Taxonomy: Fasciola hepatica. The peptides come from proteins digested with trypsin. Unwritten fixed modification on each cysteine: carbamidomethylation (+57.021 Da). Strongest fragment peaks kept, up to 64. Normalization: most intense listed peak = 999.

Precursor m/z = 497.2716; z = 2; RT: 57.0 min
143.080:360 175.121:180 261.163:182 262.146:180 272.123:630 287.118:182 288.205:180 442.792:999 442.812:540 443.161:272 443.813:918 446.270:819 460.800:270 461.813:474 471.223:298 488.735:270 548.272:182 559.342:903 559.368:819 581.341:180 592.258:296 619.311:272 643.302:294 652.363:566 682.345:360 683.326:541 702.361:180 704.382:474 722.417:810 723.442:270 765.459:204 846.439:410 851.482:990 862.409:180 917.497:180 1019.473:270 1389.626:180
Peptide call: AAEYLALSR
Certainty: 99%
Other contenders: nothing close
Modified residues: none; Calculated monoisotopic mass: 992.5291 Da; Mass error: -0.5 ppm; Share of listed intensity explained: 22%; Backbone bonds with an ion: 6 of 8; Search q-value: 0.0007; Protein match: AP-2 complex subunit alpha (D915_007766, A0A4E0RYB5); Organism: Fasciola hepatica; Precursor neutral mass: 992.529 Da
Interpreted peaks:
175.121 y1
262.146 y2
446.270 y4
722.417 y6
143.080 b2
272.123 b3
548.272 b5
619.311 b6